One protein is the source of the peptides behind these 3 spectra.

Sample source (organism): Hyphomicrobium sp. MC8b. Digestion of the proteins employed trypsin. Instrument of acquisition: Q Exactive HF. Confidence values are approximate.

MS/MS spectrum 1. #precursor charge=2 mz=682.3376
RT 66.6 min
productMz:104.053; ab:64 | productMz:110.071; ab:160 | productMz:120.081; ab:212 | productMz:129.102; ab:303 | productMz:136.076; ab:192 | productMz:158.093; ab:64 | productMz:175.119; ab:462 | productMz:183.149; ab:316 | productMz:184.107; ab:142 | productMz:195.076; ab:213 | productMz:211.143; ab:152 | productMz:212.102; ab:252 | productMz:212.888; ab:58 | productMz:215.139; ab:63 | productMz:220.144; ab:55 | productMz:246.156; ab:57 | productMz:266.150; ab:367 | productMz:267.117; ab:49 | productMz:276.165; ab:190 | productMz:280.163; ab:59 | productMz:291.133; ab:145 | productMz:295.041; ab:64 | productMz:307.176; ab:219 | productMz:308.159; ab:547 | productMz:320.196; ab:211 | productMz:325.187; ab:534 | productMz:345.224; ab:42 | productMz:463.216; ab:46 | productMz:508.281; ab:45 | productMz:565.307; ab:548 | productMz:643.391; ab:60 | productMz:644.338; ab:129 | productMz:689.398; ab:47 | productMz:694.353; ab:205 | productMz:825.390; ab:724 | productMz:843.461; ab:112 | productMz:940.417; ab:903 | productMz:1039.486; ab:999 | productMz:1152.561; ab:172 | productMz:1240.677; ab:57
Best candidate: NPIVDMEGYVAR, probability 0.99
Peak assignments:
175.119	y1
246.156	y2
345.224	y3
565.307	y5
694.353	y6
825.390	y7
940.417	y8
1039.486	y9
1152.561	y10
212.102	b2
325.187	b3
158.093	y1-17
195.076	b2-17
307.176	b3-18
308.159	b3-17
184.107	a2
183.149	int(PI-28)
211.143	int(PI)
104.053	imm(M)
136.076	imm(Y)

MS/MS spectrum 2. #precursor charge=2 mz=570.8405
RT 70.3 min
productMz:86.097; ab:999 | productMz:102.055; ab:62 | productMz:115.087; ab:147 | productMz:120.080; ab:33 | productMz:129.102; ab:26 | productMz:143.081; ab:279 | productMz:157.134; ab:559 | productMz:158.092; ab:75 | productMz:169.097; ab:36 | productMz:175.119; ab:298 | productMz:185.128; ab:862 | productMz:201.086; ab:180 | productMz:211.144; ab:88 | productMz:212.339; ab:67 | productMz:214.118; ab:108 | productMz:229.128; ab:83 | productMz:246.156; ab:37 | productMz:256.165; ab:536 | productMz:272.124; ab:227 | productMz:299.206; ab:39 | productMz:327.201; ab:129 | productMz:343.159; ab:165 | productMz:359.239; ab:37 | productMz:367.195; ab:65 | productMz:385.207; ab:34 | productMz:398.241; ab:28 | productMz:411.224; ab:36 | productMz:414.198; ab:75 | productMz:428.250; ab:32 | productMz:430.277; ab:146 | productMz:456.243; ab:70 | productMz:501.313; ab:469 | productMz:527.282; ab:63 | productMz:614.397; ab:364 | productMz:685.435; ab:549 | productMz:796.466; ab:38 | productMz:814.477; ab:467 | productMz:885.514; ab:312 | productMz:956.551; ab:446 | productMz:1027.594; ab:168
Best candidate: IAAAEAIAALAR, probability 0.99
Peak assignments:
175.119	y1
246.156	y2
359.239	y3
430.277	y4
501.313	y5
614.397	y6
685.435	y7
814.477	y8
885.514	y9
956.551	y10
1027.594	y11
185.128	b2
256.165	b3
327.201	b4
456.243	b5
527.282	b6
158.092	y1-17
229.128	y2-17
796.466	y8-18
157.134	a2
299.206	a4
428.250	a5
115.087	int(AA-28)
143.081	int(AA)
201.086	int(AE)
214.118	int(AAA)
272.124	int(AAE)
343.159	int(AAAE)
385.207	int(AEAI)
86.097	imm(L/I)
102.055	imm(E)

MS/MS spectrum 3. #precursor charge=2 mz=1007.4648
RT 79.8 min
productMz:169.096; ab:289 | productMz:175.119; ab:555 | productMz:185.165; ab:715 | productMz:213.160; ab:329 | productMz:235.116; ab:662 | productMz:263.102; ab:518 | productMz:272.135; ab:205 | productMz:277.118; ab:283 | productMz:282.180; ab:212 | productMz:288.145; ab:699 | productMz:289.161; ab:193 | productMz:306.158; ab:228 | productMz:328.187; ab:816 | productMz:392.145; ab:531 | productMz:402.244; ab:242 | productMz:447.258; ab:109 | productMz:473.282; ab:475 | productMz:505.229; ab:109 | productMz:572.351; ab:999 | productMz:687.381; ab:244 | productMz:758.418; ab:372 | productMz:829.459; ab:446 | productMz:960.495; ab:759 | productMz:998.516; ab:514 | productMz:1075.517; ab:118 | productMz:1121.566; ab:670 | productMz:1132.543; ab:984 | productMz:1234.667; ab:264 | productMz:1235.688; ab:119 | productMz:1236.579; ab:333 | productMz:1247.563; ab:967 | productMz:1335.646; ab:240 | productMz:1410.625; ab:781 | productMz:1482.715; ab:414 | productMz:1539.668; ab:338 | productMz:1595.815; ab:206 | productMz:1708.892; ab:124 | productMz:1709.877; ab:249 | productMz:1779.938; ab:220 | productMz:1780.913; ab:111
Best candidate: LVDFEYDGDMAADVALNR, probability 0.99
Peak assignments:
175.119	y1
289.161	y2
402.244	y3
473.282	y4
572.351	y5
687.381	y6
758.418	y7
829.459	y8
960.495	y9
1075.517	y10
1132.543	y11
1247.563	y12
1410.625	y13
1539.668	y14
213.160	b2
328.187	b3
272.135	y2-17
185.165	a2
263.102	int(DF)
277.118	int(FE)
392.145	int(DFE)

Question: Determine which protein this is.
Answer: Allosteric NADP-dependent malic enzyme (SAMN04488557_3471, A0A1I7NTR5, Hyphomicrobium facile).

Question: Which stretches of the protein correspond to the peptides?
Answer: IAAAEAIAALAR (362-373), NPIVDMEGYVAR (425-436), LVDFEYDGDMAADVALNR (673-690).

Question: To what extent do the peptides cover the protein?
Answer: Coverage by residue: 42 of 769 (5%).